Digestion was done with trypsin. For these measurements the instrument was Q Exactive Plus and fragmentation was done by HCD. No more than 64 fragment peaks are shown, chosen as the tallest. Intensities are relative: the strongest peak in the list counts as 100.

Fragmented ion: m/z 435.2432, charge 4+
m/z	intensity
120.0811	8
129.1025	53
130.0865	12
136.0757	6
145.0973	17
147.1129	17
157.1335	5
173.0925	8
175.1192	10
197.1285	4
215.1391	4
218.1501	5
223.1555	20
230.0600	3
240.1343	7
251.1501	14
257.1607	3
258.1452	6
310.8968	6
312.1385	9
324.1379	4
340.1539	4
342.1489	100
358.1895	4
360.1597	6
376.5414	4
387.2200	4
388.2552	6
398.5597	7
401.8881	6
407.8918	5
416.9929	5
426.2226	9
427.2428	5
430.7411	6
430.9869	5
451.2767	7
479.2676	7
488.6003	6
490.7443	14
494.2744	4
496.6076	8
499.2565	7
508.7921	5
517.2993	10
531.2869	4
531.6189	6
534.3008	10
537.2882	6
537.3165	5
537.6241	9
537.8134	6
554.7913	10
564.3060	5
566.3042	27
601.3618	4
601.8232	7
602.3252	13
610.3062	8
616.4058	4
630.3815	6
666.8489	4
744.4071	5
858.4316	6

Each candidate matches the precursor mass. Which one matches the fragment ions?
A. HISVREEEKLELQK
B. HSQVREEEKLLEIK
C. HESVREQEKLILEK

Option A, HISVREEEKLELQK. The counts of b and y ions that match are 14 for A, 3 for B and 3 for C.

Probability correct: 0.99
Fragment ions:
- y1-H2O, 129.10
- y1-NH3, 130.09
- y1, 147.11
- a2, 223.16
- b2, 251.15
- y2-H2O, 257.16
- y2-NH3, 258.15
- y3, 388.26
- b10+++, 407.89
- b7++, 426.22
- parent-H2O++++, 430.74
- parent-NH3++++, 430.99
- b12+++, 488.60
- b8++, 490.74
- y12+++, 496.61
- y4, 517.30
- b13+++, 531.29
- b13+++ isotope, 531.62
- y13+++, 534.30
- b9++, 554.79
- y9-H2O++, 564.31
- b10-H2O++, 602.33
- y5, 630.38
- b11-H2O++, 666.85
- y12++, 744.41